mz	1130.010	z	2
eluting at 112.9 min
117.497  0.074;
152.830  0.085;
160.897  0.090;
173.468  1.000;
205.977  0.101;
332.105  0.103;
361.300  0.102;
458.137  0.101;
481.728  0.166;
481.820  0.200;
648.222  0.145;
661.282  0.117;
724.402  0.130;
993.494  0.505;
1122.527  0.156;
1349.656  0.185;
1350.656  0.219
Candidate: DGSC[Carboxymethyl]GVAYVVQEPGDYEVSVK, probability 0.90
Protein match: Filamin-A (FLNA, P21333)
Residues: 2290-2310
Neutral mass: 2258.005 Da
Stretches of unproven order: D1-A7, Y8-V9, V10-Q11, P13-D15, Y16-K21
Identified fragments: 724.402 -> y(6), 993.494 -> y(9), 1122.527 -> y(10), 1349.656 -> y(12), 648.222 -> b(7), 661.282 -> int. PGDYEV, 1350.656 -> y(12) M+1

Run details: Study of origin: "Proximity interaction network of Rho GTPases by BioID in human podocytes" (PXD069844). The sample comes from Homo sapiens. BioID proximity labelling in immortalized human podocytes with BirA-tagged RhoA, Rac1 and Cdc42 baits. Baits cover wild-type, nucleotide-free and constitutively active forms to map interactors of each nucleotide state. The sample: material: immortalized podocytes, streptavidin pulldown. The proteins underwent trypsin digestion. The instrument in this experiment was Orbitrap Fusion.